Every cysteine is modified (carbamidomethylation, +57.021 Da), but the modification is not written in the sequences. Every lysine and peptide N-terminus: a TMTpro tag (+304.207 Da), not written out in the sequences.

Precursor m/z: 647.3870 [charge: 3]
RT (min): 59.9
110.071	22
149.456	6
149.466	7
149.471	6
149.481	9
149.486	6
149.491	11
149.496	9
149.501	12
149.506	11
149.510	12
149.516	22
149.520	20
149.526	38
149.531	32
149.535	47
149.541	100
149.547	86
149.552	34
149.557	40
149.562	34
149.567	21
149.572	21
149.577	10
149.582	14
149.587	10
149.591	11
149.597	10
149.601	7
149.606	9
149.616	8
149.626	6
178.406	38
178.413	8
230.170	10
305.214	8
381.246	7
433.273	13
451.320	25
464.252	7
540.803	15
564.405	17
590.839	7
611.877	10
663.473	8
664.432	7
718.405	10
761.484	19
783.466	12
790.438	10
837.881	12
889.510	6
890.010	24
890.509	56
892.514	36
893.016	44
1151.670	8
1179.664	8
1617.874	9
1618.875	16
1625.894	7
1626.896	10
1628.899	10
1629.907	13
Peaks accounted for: no ion series assigned
Candidate peptides: unassigned
Neutral mass: 1939.139 Da

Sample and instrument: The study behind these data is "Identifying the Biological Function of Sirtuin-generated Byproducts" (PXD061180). This one is from Homo sapiens. The sample: strain: HCT116; material: cell lysate; extract: soluble fraction after 48-58 °C heat gradient; multiplexed treatments: water control, O-acetyl-ADP-ribose, ADP-ribose, nicotinamide, NAD, AMP (1 mM each). Digest: trypsin. Instrument: Orbitrap Fusion Lumos, HCD.